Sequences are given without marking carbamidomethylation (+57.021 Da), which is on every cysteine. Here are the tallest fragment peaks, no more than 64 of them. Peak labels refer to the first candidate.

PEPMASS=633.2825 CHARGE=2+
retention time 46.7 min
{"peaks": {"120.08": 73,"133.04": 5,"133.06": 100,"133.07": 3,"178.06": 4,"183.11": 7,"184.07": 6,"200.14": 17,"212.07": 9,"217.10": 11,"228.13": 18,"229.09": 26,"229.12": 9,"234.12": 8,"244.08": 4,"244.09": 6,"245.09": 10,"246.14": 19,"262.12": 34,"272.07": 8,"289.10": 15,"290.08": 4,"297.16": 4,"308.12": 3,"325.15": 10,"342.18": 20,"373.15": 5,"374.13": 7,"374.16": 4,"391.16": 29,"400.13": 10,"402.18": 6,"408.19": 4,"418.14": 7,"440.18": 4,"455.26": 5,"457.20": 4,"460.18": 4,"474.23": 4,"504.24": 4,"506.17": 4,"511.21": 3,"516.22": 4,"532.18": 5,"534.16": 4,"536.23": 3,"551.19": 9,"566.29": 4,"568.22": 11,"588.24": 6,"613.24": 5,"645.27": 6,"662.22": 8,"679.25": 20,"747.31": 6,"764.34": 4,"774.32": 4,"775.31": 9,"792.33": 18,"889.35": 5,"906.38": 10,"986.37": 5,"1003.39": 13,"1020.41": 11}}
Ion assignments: y1 +N = 133.06 | y2 +L = 246.14 | y4 +NN = 474.23 | b2 +FN = 262.12 | b3 +E = 391.16 | b4 +C = 551.19 | b5 +Q = 679.25 | b6 +L = 792.33 | b7 +N = 906.38 | b8 +N = 1020.41 | y2-H2O = 228.13 | y2-NH3 = 229.12 | y3-H2O = 342.18 | y4-NH3 = 457.20 | b2-NH3 = 245.09 | b3-H2O = 373.15 | b3-NH3 = 374.13 | b4-NH3 = 534.16 | b5-NH3 = 662.22 | b6-H2O = 774.32 | b6-NH3 = 775.31 | b7-NH3 = 889.35 | b8-NH3 = 1003.39 | a2 = 234.12 | a6 = 764.34 | internal NN = 229.09 | internal NE = 244.09 | internal EC-H2O = 272.07 | internal CQ = 289.10 | internal EC = 290.08 | internal ECQ-H2O = 400.13 | internal CQL = 402.18 | internal ECQ = 418.14 | internal LNNL = 455.26 | internal CQLN = 516.22 | internal NECQ = 532.18 | immonium F = 120.08 | immonium C(cam) = 133.04
Top candidate: FNECQLNNLN (secure)
Mods: only the fixed ones
Formula: C52H80N16O19S
Monoisotopic mass: 1264.5506 Da
Measured neutral mass: 1264.550 Da

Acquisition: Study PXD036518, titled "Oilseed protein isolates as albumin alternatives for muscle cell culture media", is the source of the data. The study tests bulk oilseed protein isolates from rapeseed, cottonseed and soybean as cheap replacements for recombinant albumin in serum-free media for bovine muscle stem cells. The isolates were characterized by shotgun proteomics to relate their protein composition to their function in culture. Sample conditions: organism: Glycine max; material: soybean protein isolate; extract: alkaline extraction, acid precipitation, soluble at pH 7.2, ultrafiltration 3 kDa. Proteolytic enzyme: trypsin. Note that the data were acquired on Orbitrap Exploris 480 with HCD fragmentation.